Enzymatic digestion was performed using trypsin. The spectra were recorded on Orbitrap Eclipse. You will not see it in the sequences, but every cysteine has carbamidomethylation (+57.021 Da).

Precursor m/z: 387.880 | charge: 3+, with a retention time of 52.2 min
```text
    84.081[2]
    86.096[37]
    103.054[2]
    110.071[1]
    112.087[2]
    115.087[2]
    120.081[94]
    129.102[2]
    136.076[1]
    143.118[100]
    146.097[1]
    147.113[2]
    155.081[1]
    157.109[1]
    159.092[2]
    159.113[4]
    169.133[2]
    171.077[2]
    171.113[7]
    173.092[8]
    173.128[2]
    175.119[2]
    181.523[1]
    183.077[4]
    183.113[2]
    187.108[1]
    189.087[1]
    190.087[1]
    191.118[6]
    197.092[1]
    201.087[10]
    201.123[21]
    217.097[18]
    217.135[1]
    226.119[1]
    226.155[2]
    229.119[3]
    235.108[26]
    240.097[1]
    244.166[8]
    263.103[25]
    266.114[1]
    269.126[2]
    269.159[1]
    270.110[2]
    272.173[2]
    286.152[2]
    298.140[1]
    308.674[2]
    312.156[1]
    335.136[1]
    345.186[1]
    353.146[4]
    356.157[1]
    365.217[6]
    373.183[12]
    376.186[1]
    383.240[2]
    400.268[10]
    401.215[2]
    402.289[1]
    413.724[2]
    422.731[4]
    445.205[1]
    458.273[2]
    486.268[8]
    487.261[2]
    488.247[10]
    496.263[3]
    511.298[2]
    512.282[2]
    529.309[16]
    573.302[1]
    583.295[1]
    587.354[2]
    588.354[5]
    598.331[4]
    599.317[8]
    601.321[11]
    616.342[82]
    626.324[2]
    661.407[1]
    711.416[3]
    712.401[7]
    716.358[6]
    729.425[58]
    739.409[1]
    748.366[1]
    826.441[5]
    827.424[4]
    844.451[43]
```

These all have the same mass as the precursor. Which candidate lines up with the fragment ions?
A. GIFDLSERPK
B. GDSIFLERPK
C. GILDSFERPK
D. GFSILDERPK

Which one? A, GIFDLSERPK. b and y ions matched in the spectrum: 12 for A, 4 for B, 6 for C and 4 for D.

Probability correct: 0.99
Fragment annotation: 147.113 is y1, 244.166 is y2, 400.268 is y3, 529.309 is y4, 616.342 is y5, 308.674 is y5^2, 729.425 is y6, 365.217 is y6^2, 844.451 is y7, 422.731 is y7^2, 496.263 is y8^2, 171.113 is b2, 129.102 is y1-H2O, 226.155 is y2-H2O, 383.240 is y3-NH3, 511.298 is y4-H2O, 512.282 is y4-NH3, 598.331 is y5-H2O, 599.317 is y5-NH3, 711.416 is y6-H2O, 712.401 is y6-NH3, 826.441 is y7-H2O, 827.424 is y7-NH3, 413.724 is y7-H2O^2, 487.261 is y8-H2O^2, 143.118 is a2, 173.128 is int. LS-CO, 183.113 is int. LS-H2O, 201.123 is int. LS, 229.119 is int. DL, 235.108 is int. FD-CO, 263.103 is int. FD, 286.152 is int. ER, 373.183 is int. SER, 376.186 is int. IFD, 486.268 is int. LSER, 84.081 is Imm-K-NH3, 86.096 is Imm-L/I, 112.087 is Imm-R-NH3, 120.081 is Imm-F